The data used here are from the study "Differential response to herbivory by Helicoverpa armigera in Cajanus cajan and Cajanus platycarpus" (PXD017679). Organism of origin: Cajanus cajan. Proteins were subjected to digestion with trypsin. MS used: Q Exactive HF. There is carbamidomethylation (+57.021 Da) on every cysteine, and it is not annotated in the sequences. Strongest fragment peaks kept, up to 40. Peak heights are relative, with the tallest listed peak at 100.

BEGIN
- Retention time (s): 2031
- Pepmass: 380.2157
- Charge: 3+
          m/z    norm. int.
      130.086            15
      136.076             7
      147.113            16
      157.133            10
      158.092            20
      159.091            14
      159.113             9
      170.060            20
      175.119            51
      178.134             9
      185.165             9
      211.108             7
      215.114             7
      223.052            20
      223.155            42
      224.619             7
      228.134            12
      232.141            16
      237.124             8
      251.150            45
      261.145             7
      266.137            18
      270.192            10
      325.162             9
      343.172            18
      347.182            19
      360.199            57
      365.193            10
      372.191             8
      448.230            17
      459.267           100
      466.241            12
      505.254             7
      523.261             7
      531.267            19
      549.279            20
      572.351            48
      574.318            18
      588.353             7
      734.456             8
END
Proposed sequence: HINTTIVQGR
How sure: 99%
Other candidates: n/a
Mass error: -0.2 ppm
Cleavages seen: 8 of 9
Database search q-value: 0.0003
Observed mass: 1137.625 Da
Assigned peaks:
  158.092 y1-17
  175.119 y1
  215.114 y2-17
  223.155 a2
  224.619 b4-18^2
  228.134 IN internal
  232.141 y2
  251.150 b2
  343.172 y3-17
  347.182 b3-18
  360.199 y3
  365.193 b3
  448.230 b4-18
  459.267 y4
  466.241 b4
  549.279 b5-18
  572.351 y5